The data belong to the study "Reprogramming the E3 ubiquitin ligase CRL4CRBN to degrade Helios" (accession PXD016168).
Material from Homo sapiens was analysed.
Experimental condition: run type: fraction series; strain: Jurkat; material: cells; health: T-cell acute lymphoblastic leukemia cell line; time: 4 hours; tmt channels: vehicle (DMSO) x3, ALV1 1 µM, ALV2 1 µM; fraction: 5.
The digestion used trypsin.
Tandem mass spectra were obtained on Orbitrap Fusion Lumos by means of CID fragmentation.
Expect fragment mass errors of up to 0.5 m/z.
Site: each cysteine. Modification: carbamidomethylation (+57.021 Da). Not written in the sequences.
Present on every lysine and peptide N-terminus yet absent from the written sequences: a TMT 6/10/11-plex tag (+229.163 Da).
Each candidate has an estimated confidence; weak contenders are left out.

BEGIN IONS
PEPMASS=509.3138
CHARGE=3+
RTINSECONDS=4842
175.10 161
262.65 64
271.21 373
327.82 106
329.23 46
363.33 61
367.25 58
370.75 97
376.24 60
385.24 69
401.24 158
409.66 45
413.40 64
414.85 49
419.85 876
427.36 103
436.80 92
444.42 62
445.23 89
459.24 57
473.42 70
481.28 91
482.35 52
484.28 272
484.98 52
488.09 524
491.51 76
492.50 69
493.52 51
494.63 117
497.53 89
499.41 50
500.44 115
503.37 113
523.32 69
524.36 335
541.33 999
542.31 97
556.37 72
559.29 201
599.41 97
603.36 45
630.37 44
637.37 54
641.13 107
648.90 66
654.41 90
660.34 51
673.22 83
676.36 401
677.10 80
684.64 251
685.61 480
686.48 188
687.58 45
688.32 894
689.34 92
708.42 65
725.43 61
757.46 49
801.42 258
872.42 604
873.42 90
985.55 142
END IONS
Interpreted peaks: 175.10 (y1); 271.21 (y4++); 327.82 (y5++); 329.23 (b1); 363.33 (y6++); 401.24 (b5++); 419.85 (y7++); 436.80 (b6++); 484.28 (y8++ or b7-H2O++); 503.37 (prec-H2O+++); 523.32 (y4-H2O); 541.33 (y4); 542.31 (y4 iso1); 559.29 (b3); 599.41 (y10++); 637.37 (y5-NH3); 654.41 (y5); 660.34 (a4); 676.36 (b10++); 688.32 (b4); 689.34 (b4 iso1); 708.42 (y6-NH3); 725.43 (y6); 801.42 (b5); 872.42 (b6); 873.42 (b6 iso1); 985.55 (b7)
Possible identities:
- VTEEIAIPLRR (99%)
Modifications: only the fixed ones; Chemical formula: C65[13C]4H121N18[15N]O19; Monoisotopic mass: 1524.9191 Da; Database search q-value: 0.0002; Protein: ATPase family AAA domain-containing protein 5 (ATAD5, Q96QE3); Residues: 720-730; Taxon: Homo sapiens